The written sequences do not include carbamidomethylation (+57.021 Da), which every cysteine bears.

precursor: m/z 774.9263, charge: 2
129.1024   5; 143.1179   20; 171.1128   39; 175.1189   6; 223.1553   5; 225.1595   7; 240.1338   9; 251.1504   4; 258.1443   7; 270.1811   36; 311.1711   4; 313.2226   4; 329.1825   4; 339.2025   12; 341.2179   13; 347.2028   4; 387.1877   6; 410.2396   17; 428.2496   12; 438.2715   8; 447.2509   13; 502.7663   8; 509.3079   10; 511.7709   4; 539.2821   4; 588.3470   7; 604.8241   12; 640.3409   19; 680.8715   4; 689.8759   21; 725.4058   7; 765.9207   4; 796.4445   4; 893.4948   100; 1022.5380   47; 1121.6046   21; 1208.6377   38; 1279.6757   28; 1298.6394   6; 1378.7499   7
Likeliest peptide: AVVASVEPAHQLTAR, very high
Mods: none
Chemical formula: C67H113N21O21
Calculated monoisotopic mass: 1547.8420 Da
Mass error: -2.5 ppm
Observed mass: 1547.838 Da
Interpreted peaks:
143.1179: a2
171.1128: b2
175.1189: y1
240.1338: internal VAS-18
258.1443: internal VAS
270.1811: b3
313.2226: a4
341.2179: b4
347.2028: y3
387.1877: internal ASVE
410.2396: b5-18
428.2496: b5
447.2509: y8^2+
502.7663: y9-18^2+
509.3079: b6-18
511.7709: y9^2+
588.3470: y5
604.8241: y11^2+
640.3409: y12^2+
680.8715: y13-18^2+
689.8759: y13^2+
725.4058: y6
765.9207: precursor-18^2+
796.4445: y7
893.4948: y8
1022.5380: y9
1121.6046: y10
1208.6377: y11
1279.6757: y12
1378.7499: y13

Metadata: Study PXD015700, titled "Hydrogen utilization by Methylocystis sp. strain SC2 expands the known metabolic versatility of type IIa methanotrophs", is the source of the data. The origin of the sample is Methylocystis hydrogenophila. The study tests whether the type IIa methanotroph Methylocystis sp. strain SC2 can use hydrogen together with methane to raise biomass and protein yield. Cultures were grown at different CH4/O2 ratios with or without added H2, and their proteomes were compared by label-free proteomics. Recorded for this sample: strain: SC2; material: cells. Proteolytic enzyme: trypsin. Data were collected on Q Exactive.